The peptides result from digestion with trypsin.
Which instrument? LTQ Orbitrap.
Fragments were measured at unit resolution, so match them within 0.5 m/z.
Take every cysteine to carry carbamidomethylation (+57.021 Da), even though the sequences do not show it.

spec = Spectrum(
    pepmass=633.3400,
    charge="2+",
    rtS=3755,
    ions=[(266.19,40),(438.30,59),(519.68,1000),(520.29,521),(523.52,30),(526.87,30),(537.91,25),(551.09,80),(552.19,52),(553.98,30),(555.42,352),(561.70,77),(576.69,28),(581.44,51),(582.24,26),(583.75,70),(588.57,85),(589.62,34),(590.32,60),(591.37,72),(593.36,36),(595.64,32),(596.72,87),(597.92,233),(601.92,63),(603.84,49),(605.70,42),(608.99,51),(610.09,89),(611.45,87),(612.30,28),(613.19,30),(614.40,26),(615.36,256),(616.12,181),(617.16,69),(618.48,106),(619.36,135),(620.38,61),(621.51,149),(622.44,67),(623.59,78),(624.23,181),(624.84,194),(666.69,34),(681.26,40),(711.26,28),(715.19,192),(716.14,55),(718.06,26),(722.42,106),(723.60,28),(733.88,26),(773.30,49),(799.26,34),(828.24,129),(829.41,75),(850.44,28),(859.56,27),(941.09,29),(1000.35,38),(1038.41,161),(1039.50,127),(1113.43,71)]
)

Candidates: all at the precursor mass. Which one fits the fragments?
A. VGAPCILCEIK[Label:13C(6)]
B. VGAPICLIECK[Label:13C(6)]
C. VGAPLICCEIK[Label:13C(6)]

Option: C; peptide: VGAPLICCEIK[Label:13C(6)].

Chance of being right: 99%
Matched peaks:
| m/z | ion |
|---|---|
| 266.19 | y2 |
| 715.19 | y5 |
| 828.24 | y6 |
| 1038.41 | y8 |
| 519.68 | y8(2+) |
| 438.30 | b5 |
| 551.09 | b6 |
| 711.26 | b7 |
| 1000.35 | b9 |
| 1113.43 | b10 |
| 555.42 | y9(2+) or y4 |
| 624.23 | p-H2O(2+) |
| 716.14 | y5 isotope |
| 829.41 | y6 isotope |
| 1039.50 | y8 isotope |